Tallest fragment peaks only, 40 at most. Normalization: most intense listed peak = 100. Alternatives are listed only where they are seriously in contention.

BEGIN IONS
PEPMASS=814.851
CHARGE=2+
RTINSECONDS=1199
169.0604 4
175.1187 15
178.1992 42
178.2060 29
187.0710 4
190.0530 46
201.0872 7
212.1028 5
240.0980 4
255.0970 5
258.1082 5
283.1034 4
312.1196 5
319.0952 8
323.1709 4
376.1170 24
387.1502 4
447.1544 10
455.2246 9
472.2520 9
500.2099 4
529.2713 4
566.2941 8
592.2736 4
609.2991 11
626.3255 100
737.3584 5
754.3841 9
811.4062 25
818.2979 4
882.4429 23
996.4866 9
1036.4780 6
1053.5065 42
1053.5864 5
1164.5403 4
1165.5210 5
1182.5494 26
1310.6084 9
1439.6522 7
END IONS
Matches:
* [Acetyl]-M[Oxidation]EGAEGNAGQPGPAER, 0.99
Mods: acetylation on the N-terminus and oxidation on M1; Matched intensity: 82%; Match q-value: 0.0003; Species: Mus musculus; Order taken from the database: P13-E15
Fragment assignments:
y6: 626.3255
b1: 190.0530
y11: 1053.5065
y12: 1182.5494
y8: 811.4062
b3: 376.1170
y9: 882.4429
y1: 175.1187
y6-NH3: 609.2991
b4: 447.1544
y10: 996.4866
y4: 472.2520
y7: 754.3841
y4-NH3: 455.2246
y14: 1310.6084
b2: 319.0952
internal-AE: 201.0872
y15: 1439.6522
y11-NH3: 1036.4780
y7-NH3: 737.3584
y12-NH3: 1165.5210
internal-EGA: 258.1082
b2-CH4SO: 255.0970
b3-CH4SO: 312.1196
y5: 529.2713
internal-EGA-H2O: 240.0980
internal-EG-H2O: 169.0604
internal-EGAE: 387.1502
internal-PGPA: 323.1709
y12-H2O: 1164.5403
b8: 818.2979
internal-EG: 187.0710

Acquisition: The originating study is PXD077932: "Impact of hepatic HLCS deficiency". Sampled organism(s): Mus musculus. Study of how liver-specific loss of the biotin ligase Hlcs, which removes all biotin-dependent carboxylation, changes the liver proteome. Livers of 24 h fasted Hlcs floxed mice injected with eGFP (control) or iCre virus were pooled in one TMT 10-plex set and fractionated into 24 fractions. Sample details: run type: fraction series; material: liver; genotype: Hlcs floxed; time: 24 h fasted; tmt mix: eGFP-injected control and iCre-injected Hlcs liver knockout; fraction: 18. The protein sample was treated with trypsin for digestion. Spectra were acquired by HCD fragmentation; the instrument was Orbitrap Fusion Lumos.